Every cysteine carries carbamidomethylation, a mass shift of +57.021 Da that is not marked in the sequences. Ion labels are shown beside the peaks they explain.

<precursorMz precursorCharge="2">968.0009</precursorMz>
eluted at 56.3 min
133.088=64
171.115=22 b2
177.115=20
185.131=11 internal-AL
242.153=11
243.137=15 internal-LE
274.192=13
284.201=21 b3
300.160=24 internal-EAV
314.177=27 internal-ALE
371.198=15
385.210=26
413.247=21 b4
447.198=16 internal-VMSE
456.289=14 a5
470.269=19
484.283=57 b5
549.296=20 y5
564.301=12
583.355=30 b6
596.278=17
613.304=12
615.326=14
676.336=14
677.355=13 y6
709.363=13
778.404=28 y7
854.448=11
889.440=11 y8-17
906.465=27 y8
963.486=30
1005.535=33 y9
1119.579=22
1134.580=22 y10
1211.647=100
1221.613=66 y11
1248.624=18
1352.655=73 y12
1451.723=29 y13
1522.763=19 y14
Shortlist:
  VALEAVMSEVQTQSDSLK 99%
Modified residues: none; Backbone bonds with an ion: 12 of 17; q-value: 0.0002; From protein: Chromosome partition protein Smc (smc, A0A2X0QQ28); Location: 876-893; Protein's organism: Brochothrix thermosphacta; Precursor neutral mass: 1933.987 Da; Order not fixed by the main ion series: V1-A2, S14-K18

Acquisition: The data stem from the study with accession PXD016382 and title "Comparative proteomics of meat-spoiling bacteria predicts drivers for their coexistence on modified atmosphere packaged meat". Sample details: material: bacterial cells; medium: meat simulation medium; time: exponential growth phase. Proteolysis was carried out with trypsin. Acquisition: HCD on Q Exactive HF-X.